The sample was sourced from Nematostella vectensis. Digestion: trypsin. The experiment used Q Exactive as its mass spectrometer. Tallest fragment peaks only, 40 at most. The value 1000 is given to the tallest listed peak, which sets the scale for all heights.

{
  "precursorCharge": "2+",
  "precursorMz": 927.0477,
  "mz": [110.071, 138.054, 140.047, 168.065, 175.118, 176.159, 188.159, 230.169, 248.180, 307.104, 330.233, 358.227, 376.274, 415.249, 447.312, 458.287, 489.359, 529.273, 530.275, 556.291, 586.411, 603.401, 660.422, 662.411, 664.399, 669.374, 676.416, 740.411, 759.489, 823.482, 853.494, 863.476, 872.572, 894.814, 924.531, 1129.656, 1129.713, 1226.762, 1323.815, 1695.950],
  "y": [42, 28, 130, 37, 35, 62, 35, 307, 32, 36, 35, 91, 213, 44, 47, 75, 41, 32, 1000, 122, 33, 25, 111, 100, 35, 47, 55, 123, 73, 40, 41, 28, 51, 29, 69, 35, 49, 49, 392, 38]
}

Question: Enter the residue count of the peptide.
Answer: A total of 14 residues.

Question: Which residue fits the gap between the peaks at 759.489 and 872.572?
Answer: The two peaks differ by 113.083; this matches leucine or isoleucine (L/I), residue mass 113.084.

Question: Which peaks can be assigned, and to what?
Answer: {"376.274": "y1", "489.359": "y2", "603.401": "y3", "660.422": "y4", "759.489": "y5", "872.572": "y6", "1129.713": "y9", "1226.762": "y10", "1323.815": "y11", "662.411": "y11++", "358.227": "b1", "415.249": "b2", "530.275": "b3", "330.233": "a1", "230.169": "intact tag"}

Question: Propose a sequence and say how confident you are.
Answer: (tmt)-QGDPPGTVIVGNIK(tmt) (high)

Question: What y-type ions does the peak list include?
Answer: y1, y2, y3, y4, y5, y6, y9, y10 and y11.

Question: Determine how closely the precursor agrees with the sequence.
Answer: Calculation gives m/z 927.0485, hence an error of -0.8 ppm.

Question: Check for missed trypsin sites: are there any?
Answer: Missed cleavages: none.